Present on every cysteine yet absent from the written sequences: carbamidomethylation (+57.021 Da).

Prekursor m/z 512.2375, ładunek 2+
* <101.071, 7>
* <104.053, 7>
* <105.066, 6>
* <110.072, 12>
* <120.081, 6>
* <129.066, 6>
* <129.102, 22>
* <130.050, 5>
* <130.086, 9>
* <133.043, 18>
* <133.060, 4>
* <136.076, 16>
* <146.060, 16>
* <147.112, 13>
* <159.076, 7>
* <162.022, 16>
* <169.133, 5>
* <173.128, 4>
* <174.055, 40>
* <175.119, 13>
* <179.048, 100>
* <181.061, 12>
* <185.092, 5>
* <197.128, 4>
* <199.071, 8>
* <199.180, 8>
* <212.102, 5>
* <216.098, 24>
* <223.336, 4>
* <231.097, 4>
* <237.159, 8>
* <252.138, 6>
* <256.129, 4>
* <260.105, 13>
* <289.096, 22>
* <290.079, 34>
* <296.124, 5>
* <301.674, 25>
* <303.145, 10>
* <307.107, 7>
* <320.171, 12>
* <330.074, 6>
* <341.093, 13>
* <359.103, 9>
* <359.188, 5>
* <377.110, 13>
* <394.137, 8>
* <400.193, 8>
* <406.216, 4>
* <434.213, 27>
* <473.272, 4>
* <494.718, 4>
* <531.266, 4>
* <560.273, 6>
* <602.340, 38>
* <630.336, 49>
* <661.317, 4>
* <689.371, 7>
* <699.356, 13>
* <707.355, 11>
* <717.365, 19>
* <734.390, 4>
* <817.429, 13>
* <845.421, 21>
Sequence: YRNPVSQC - 0.99
Modifications: only the fixed ones | Calculated mass: 1022.4604 Da | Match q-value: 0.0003 | Protein: TAR DNA-binding protein 43 (TARDBP, Q13148) | Position in protein: 43-50 | Protein's organism: Homo sapiens | Precursor neutral mass: 1022.460 Da | Order not fixed by the main ion series: Y1-R2
Annotated peaks: immonium Q 101.071 | immonium C(cam) 133.043 | immonium Y 136.076 | int(PV-CO) 169.133 | y1 179.048 | int(PV) 197.128 | int(NP) 212.102 | int(SQ) 216.098 | y2-H2O 289.096 | y2-NH3 290.079 | b2-NH3 303.145 | y2 307.107 | b2 320.171 | b6++ 359.188 | y3-NH3 377.110 | y3 394.137 | a3 406.216 | b3 434.213 | b4 531.266 | a5 602.340 | b5 630.336 | a6 689.371 | b6-H2O 699.356 | b6 717.365 | a7 817.429 | b7 845.421

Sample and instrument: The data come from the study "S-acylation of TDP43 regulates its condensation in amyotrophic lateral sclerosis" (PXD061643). The biological material was derived from Homo sapiens. Conditions of this sample: strain: SH-SY5Y; material: cells; genotype: TurboID-TDP43 C244A mutant; extract: streptavidin pull-down. Digestion of the proteins employed trypsin. Data were collected with HCD fragmentation on Q Exactive.